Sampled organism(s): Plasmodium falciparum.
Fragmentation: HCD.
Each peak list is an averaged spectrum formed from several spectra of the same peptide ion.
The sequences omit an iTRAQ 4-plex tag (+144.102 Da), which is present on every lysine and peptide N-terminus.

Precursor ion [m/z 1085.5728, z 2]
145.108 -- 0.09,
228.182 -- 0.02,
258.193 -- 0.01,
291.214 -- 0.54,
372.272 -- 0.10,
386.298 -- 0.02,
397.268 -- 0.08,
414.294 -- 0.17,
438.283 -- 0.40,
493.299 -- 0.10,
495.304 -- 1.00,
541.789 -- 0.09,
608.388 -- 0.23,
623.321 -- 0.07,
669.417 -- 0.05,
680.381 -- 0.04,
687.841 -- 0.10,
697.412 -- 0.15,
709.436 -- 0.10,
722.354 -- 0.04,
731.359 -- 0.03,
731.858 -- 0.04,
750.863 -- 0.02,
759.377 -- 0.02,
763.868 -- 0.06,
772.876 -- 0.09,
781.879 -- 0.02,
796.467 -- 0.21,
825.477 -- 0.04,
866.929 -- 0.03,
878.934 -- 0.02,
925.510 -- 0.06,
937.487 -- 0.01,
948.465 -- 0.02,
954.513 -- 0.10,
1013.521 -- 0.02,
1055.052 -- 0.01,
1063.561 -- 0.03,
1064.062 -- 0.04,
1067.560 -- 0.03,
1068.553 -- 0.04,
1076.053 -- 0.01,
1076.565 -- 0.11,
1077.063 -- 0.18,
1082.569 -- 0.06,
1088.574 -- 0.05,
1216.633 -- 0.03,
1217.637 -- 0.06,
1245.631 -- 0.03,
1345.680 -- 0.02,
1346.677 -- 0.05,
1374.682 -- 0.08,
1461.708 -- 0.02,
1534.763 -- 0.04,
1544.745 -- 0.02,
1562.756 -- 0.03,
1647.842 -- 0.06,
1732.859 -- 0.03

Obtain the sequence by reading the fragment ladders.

The precursor appears at m/z 1085.5728 with charge 2+; its neutral mass is 2169.131 Da.

In the y series, reading runs from the C-terminus and begins at water plus a proton (19.018):
y1 291.214: +272.196 = K(+144.10)
y2 438.283: +147.069 = F
y3 495.304: +57.021 = G
y4 608.388: +113.084 = L/I
y5 709.436: +101.048 = T
y6 796.467: +87.031 = S
y7 925.510: +129.043 = E
y8 1088.574: +163.064 = Y
y9 1216.633: +128.059 = Q
y10 1345.680: +129.047 = E
The gap from the last y ion to the whole peptide (MH+) is 824.46, which corresponds to a gap that this step does not resolve

The b series is read from the N-terminus and starts from a proton (1.007):
b1 258.193: +257.186 = L/I with the terminal +144.10
b2 414.294: +156.101 = R
b? 697.412: +283.118 = maybe P + W; order not shown
b? 825.477: +128.065 = Q
b? 954.513: +129.036 = E
b? 1082.569: +128.056 = Q
b? 1245.631: +163.062 = Y
b? 1374.682: +129.051 = E
b? 1461.708: +87.026 = S
b? 1562.756: +101.048 = T
b? 1732.859: +170.103 = maybe A + V, or G + L/I; order not shown
Taking water and the last b ion from MH+ leaves 419.27 = maybe F + K(+144.10); order not shown

Putting the steps together: LR[283.118 Da]QEQYESTLGFK. This is not a full sequence. I and L are not distinguished.

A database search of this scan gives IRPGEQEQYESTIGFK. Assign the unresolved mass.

283.118 = PGE (calculated 283.117)
Its calculated mass is 2169.131 Da, and the precursor gives 2169.131.

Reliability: 99%
Labelled peaks:
y3	495.304
y1	291.214
y2	438.283
y4	608.388
y6	796.467
p-NH3++	1077.063
b2	414.294
b5	697.412
p-H2O++	1076.565
y5	709.436
b7	954.513
b10++	687.841
b12-H2O++	772.876
b8++	541.789
whole tag	145.108
b10	1374.682
b2-NH3	397.268
b9++	623.321
y7	925.510
b8	1082.569
a9	1217.637
a10	1346.677
a5	669.417
y8	1088.574
b6	825.477
b11-H2O++	722.354
b11++ iso1	731.858
b5-NH3	680.381
a12	1534.763
b9	1245.631
b11++	731.359
b14	1732.859
b14++	866.929
b12	1562.756
y9	1216.633
b12++	781.879
b11	1461.708
y14++	878.934
y15-NH3++	948.465
b12-H2O	1544.745
y10	1345.680
a2	386.298
b1	258.193
b7-NH3	937.487